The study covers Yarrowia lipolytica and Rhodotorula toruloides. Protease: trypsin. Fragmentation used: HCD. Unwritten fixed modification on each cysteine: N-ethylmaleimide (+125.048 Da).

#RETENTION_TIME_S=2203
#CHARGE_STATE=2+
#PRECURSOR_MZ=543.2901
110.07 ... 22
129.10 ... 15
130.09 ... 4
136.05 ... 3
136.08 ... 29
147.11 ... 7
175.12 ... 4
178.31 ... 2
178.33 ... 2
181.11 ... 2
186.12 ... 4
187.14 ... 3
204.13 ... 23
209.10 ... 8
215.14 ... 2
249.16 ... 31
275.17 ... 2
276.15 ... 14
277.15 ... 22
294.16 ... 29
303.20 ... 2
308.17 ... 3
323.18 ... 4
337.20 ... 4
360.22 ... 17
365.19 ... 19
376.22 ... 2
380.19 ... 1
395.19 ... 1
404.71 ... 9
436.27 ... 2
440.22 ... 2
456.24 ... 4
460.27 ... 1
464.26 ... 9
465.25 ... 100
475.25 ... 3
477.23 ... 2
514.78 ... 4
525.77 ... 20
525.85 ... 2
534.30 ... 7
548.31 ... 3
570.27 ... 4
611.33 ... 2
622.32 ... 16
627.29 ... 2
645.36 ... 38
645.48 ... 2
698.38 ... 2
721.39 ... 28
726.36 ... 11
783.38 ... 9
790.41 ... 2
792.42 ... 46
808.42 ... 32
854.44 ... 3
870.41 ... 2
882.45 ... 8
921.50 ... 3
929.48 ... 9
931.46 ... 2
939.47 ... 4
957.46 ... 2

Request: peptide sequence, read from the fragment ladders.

Since the precursor at m/z 543.2901 has charge 2+, its neutral mass is 1084.566 Da.

For the y series, read from the C-terminus and start from water plus a proton (19.018):
y1 147.11: +128.09 = K
y2 204.13: +57.02 = G
y3 303.20: +99.07 = V
y4 360.22: +57.02 = G
y5 475.25: +115.03 = D
y6 622.32: +147.07 = F
y7 721.39: +99.07 = V
y8 792.42: +71.03 = A
y9 929.48: +137.06 = H
From the final y ion to the whole peptide (MH+): 156.09 = possibly R, or G + V (order not shown)

Beginning at a proton (1.007), read the b ions from the N-terminus:
b(n) 294.16: +293.15 = possibly H + R (order not shown)
b(n) 365.19: +71.03 = A
b(n) 464.26: +99.07 = V
b(n) 611.33: +147.07 = F
b(n) 726.36: +115.03 = D
b(n) 783.38: +57.02 = G
b(n) 882.45: +99.07 = V
b(n) 939.47: +57.02 = G
The gap from the last b ion to the whole peptide (MH+, less water) is 128.09, which corresponds to K

Sequence with mass gaps: (156.09 Da)HAVFDGVGK.

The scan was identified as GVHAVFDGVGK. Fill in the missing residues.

156.09 Da is GV, whose residues add up to 156.090.
The peptide's calculated mass is 1084.567 Da.

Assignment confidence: 99%
What each peak is: 110.07 imm(H); 129.10 a(2); 130.09 y(1)-NH3; 147.11 y(1); 181.11 internal HA-CO; 186.12 y(2)-H2O; 204.13 y(2); 209.10 internal HA; 276.15 b(3)-H2O; 294.16 b(3); 303.20 y(3); 308.17 internal VHA; 337.20 a(4); 360.22 y(4); 365.19 b(4); 436.27 a(5); 456.24 y(9)-H2O^2; 464.26 b(5); 465.25 y(9)^2; 475.25 y(5); 514.78 y(10)^2; 611.33 b(6); 622.32 y(6); 721.39 y(7); 726.36 b(7); 783.38 b(8); 792.42 y(8); 882.45 b(9); 929.48 y(9); 939.47 b(10)